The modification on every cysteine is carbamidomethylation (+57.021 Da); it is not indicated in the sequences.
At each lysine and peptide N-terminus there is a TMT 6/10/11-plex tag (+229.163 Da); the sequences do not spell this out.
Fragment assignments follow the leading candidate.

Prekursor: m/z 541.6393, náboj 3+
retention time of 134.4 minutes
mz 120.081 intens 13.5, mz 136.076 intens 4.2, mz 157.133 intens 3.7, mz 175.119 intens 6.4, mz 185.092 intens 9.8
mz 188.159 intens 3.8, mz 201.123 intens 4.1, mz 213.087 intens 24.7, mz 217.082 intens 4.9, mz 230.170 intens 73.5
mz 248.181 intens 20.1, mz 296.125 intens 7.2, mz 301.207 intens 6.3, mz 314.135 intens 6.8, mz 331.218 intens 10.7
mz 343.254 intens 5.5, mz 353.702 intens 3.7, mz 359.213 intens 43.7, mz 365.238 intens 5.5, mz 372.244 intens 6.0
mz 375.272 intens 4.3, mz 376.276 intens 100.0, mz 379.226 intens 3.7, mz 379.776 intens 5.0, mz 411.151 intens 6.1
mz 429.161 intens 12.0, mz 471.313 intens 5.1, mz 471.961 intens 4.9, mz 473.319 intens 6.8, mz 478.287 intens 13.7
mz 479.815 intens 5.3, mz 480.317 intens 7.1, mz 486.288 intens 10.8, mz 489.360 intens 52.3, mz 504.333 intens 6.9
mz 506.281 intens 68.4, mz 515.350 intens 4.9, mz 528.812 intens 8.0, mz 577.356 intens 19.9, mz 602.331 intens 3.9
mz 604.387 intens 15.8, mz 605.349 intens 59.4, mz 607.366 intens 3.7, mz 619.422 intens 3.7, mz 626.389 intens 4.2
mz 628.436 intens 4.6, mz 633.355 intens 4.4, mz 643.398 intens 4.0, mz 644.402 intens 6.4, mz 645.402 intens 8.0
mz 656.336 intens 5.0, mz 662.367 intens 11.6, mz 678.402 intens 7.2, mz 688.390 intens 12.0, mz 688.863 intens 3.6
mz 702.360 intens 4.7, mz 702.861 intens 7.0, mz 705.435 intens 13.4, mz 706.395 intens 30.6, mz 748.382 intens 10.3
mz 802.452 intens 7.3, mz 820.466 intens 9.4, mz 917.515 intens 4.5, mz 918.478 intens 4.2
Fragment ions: {"376.28": "y1", "489.36": "y2", "604.39": "y3", "705.44": "y4", "820.47": "y5", "917.52": "y6", "359.21": "b1", "506.28": "b2", "605.35": "b3", "706.40": "b4", "918.48": "b6", "802.45": "y5-18", "688.39": "b4-18", "331.22": "a1", "478.29": "a2", "577.36": "a3", "678.40": "a4", "185.09": "PD-28 internal", "201.12": "VT internal", "213.09": "PD internal", "217.08": "DT internal", "296.13": "TPD-18 internal", "314.14": "TPD internal", "429.16": "PDTD internal", "120.08": "F immonium", "230.17": "tag ion"}
Likeliest peptide: EFVTPDTDIK, 99%
Chemical formula: C68[13C]8H121N13[15N]2O23
Theoretical neutral mass: 1621.8969 Da
Precursor error: -0.5 ppm
Backbone bonds with an ion: 9 of 9
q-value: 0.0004
Protein match: Nck-associated protein 1-like (NCKAP1L, P55160)
Precursor neutral mass: 1621.896 Da
Residues the ladder does not order: none

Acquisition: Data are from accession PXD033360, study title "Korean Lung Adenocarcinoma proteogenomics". The origin of the sample is Homo sapiens. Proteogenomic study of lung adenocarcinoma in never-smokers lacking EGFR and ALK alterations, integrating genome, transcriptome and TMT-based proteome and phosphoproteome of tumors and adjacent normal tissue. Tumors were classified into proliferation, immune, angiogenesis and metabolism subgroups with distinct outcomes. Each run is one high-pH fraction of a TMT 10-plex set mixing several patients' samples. Proteolysis: trypsin. Instrument: Q Exactive; fragmentation: HCD.